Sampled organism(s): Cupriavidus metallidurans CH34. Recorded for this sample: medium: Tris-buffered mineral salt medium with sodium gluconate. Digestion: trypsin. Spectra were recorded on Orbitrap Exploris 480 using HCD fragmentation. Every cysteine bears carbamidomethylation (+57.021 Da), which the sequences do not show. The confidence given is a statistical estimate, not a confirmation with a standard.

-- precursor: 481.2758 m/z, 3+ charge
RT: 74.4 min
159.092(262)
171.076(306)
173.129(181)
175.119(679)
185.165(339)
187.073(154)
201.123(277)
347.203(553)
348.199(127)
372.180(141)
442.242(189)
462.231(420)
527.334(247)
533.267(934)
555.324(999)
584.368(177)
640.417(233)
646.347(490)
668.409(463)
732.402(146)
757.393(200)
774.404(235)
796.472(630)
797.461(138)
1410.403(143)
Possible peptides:
#1 VRDALLQIADATR [near certain]
Calculated monoisotopic mass: 1440.8049 Da; Precursor error: +0.5 ppm; Matched intensity: 72%; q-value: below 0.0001; Protein match: DNA-binding transcriptional dual regulator, LysR family (gcvA, Q1LSD2); Species: Cupriavidus metallidurans; Measured neutral mass: 1440.806 Da
Interpreted peaks: y1 175.119, y3 347.203, y4 462.231, y5 533.267, y6 646.347, y7 774.404, b4 442.242, b5 555.324, b6 668.409, b7 796.472, a5 527.334, a6 640.417, internal-DA 187.073